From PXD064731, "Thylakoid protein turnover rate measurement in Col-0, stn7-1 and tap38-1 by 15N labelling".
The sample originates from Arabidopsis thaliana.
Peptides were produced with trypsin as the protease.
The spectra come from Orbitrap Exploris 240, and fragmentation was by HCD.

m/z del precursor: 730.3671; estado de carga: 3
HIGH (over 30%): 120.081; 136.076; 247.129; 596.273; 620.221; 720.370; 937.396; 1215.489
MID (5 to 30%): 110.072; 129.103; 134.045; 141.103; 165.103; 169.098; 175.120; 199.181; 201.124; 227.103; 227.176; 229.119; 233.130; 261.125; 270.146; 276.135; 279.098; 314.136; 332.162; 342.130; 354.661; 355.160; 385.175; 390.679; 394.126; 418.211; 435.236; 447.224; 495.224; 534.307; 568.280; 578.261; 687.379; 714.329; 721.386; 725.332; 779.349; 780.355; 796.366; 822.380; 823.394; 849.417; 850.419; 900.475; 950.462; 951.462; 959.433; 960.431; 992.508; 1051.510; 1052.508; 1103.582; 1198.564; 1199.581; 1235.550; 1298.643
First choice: APGETWHIVFTTEGEVPYR (firm, 99%)
Modifications: none; Calculated monoisotopic mass: 2188.0589 Da; Error: +9.4 ppm; Explained intensity: 33%; Measured neutral mass: 2188.079 Da; Peptide ends: one end was not made by the enzyme; Residues whose order the peaks leave open: A1-P2, G3-E4, T5-H7, I8-F10, G14-E15, P17-Y18
Fragment matches: 175.120 (y1+) | 435.236 (y3+) | 534.307 (y4+) | 720.370 (y6+) | 849.417 (y7+) | 950.462 (y8+) | 1051.510 (y9+) | 169.098 (b2+) | 355.160 (b4+) | 779.349 (b7+) | 418.211 (y3-NH3+) | 141.103 (a2+) | 385.175 (int(PGET)) | 110.072 (imm. H) | 120.081 (imm. F) | 136.076 (imm. Y)